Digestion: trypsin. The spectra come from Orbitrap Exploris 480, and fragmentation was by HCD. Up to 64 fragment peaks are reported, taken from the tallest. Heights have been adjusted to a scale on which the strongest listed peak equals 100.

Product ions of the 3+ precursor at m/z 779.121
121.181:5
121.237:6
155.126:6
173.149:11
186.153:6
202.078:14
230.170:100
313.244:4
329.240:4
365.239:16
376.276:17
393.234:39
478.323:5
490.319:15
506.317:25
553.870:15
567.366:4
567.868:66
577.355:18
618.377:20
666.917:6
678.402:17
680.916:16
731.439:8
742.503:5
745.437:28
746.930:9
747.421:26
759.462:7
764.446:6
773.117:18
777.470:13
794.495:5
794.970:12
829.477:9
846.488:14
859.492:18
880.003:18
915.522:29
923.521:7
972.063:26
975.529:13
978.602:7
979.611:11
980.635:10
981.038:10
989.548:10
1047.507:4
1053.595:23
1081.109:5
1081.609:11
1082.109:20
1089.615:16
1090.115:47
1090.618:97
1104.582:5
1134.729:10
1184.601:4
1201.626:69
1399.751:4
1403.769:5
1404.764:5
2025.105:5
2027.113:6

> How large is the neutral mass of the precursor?
2334.341 Da, found by subtracting 1.00728 from the m/z and multiplying the difference by 3.

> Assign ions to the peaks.
230.170 is intact tag, 1201.626 is y8, 567.868 is b6++, 393.234 is b1, 915.522 is y12++, 745.437 is b9++, 747.421 is y4, 972.063 is y13++, 506.317 is b2, 618.377 is y3, 859.492 is b11++, 577.355 is b3, 880.003 is y11++, 773.117 is prec-H2O+++, 678.402 is b4, 376.276 is y1, 680.916 is b8++, 365.239 is a1, 490.319 is y2, 846.488 is y5, 777.470 is b5, 975.529 is y6, 794.970 is b10++, 1134.729 is b6, 829.477 is y10++, 923.521 is b12++, 759.462 is b5-H2O, 478.323 is a2, 1104.582 is y7, 1184.601 is y8-NH3

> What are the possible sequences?
[TMT6plex]-YIATVK[TMT6plex]PEEVEQNK[TMT6plex]
P(correct): 99%

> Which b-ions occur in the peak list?
b1, b2, b3, b4, b5, b6, b8, b9, b10, b11 and b12.